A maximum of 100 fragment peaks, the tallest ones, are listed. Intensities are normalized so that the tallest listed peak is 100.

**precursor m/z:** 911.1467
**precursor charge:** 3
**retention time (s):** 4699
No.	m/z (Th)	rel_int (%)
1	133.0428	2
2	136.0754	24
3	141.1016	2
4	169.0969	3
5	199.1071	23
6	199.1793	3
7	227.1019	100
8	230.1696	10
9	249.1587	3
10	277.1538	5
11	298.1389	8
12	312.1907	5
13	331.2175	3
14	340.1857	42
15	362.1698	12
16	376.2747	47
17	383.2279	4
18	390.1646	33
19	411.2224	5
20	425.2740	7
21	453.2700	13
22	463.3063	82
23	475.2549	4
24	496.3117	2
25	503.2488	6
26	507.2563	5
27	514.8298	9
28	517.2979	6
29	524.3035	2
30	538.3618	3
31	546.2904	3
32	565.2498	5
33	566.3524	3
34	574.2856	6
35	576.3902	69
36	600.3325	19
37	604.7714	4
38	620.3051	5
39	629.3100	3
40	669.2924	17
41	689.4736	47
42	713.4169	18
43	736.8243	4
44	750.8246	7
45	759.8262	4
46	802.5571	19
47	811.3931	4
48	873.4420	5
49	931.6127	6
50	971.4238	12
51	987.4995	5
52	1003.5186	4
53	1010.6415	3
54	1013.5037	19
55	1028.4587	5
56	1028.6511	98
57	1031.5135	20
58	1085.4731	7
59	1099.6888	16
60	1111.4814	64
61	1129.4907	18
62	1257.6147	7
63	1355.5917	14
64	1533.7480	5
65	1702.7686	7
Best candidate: [+229.1629]-TWT[+79.9663]LC[+57.0215]GTPEYLAPEIILSK[+229.1629] isolated at M+1 - 90%
Chemical formula: C117[13C]8H199N24[15N]2O37PS; Calculated monoisotopic mass: 2729.4157 Da; Bond coverage: 13 of 18; Precursor neutral mass: 2730.418 Da (M+1 peak); Residues the ladder does not order: T3-L4, G6-T7, P8-E9, Y10-L11, P13-E14
Assignments: 133.0428 Imm-C(cam) | 136.0754 Imm-Y | 141.1016 internal AP-CO | 169.0969 internal AP | 199.1071 internal TP | 227.1019 internal PE | 230.1696 intact tag | 249.1587 internal YL-CO | 277.1538 internal YL | 298.1389 internal APE | 331.2175 b1 | 340.1857 internal PEI | 376.2747 y1 | 390.1646 internal PEY | 411.2224 internal LAPE | 453.2700 internal PEII | 463.3063 y2 | 503.2488 internal PEYL | 514.8298 y7++ | 517.2979 b2 | 566.3524 internal PEIIL | 574.2856 internal PEYLA | 576.3902 y3 | 600.3325 b3-H3PO4 | 689.4736 y4 | 713.4169 b4-H3PO4 | 802.5571 y5 | 811.3931 b4 | 873.4420 b5-H3PO4 | 971.4238 b5 | 1010.6415 y7-H2O | 1028.6511 y7 | 1031.5135 b7-H3PO4 | 1099.6888 y8 | 1111.4814 b7-H2O | 1129.4907 b7 | 1257.6147 b9-H3PO4 | 1355.5917 b9 | 1533.7480 b11-H3PO4 | 1702.7686 b12

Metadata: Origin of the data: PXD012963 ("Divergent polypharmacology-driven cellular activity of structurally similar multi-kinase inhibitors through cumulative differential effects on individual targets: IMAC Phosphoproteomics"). The sample originates from Homo sapiens. Sample details: strain: NCI-H1155; material: cells; health: lung cancer cell line; dose: 1 µM; time: 3 h; extract: IMAC phosphopeptide enrichment; tmt channels: DMSO vehicle, foretinib, cabozantinib (duplicates each). The peptides come from proteins digested with trypsin. The instrument was Q Exactive.